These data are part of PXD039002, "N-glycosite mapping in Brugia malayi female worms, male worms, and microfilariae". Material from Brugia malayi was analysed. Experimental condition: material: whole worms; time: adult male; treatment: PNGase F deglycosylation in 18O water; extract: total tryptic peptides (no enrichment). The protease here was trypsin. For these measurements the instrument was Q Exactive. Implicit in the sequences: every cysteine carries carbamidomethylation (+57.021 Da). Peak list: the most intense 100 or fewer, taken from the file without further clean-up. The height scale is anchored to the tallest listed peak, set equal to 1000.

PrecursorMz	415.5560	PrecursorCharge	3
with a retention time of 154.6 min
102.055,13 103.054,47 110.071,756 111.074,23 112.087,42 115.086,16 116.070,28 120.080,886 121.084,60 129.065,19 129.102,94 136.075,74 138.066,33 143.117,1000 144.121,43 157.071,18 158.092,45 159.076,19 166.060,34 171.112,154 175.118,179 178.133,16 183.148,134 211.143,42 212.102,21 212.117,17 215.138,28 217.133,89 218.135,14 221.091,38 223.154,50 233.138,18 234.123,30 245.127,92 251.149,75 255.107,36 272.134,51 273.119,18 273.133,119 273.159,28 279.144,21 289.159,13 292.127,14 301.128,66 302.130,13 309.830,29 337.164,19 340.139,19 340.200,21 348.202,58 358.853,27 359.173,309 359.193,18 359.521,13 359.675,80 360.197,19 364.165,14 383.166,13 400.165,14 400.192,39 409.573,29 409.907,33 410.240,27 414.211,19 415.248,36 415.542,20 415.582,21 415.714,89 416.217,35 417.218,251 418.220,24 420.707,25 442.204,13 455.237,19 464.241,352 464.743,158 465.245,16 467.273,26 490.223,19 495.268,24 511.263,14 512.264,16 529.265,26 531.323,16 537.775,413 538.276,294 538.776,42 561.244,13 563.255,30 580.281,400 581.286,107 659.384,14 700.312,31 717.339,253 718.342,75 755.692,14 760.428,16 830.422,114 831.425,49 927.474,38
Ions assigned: H immonium = 110.071, H immonium iso1 = 111.074, R-17 immonium = 112.087, F immonium = 120.080, F immonium iso1 = 121.084, int. GA = 129.065, Y immonium = 136.075, a2 = 143.117, a2 iso1 = 144.121, y1-17 = 158.092, b2 = 171.112, y1 = 175.118, int. PL-28 = 183.148, int. PL = 211.143, int. FP-28 = 217.133, int. FP-28 iso1 = 218.135, int. YG = 221.091, int. LH-28 = 223.154, int. FP = 245.127, int. LH = 251.149, y2-17 = 272.134, int. HY-28 = 273.133, y2 = 289.159, int. YGA = 292.127, int. HY = 301.128, int. HY iso1 = 302.130, y8^3 = 309.830, int. PLH = 348.202, y9^3 = 358.853, y6^2 = 359.173, y6^2 iso1 = 359.675, y3 = 360.197, y4-17 = 400.192, int. LHY = 414.211, y4 = 417.218, y4 iso1 = 418.220, y8^2 = 464.241, y8^2 iso1 = 464.743, y8^2 iso2 = 465.245, int. FPLH = 495.268, int. PLHY = 511.263, y9-17^2 = 529.265, y9^2 = 537.775, y9^2 iso1 = 538.276, y9^2 iso2 = 538.776, y5-17 = 563.255, y5 = 580.281, y5 iso1 = 581.286, y6-17 = 700.312, y6 = 717.339, y6 iso1 = 718.342, y7 = 830.422, y7 iso1 = 831.425, y8 = 927.474
Call: GIFPLHYGANR, probability 99%
Modifications: none
Elemental formula: C58H85N17O14
Error: -0.0 ppm
Share of listed intensity explained: 87%
Bond coverage: 9 of 10
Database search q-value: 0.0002
Source protein: Pyruvate kinase (Bma-pyk-1, A0A0K0JAY7)
Location: 493-503
Organism: Brugia malayi
Observed mass: 1243.646 Da
Residues whose order the peaks leave open: G1-I2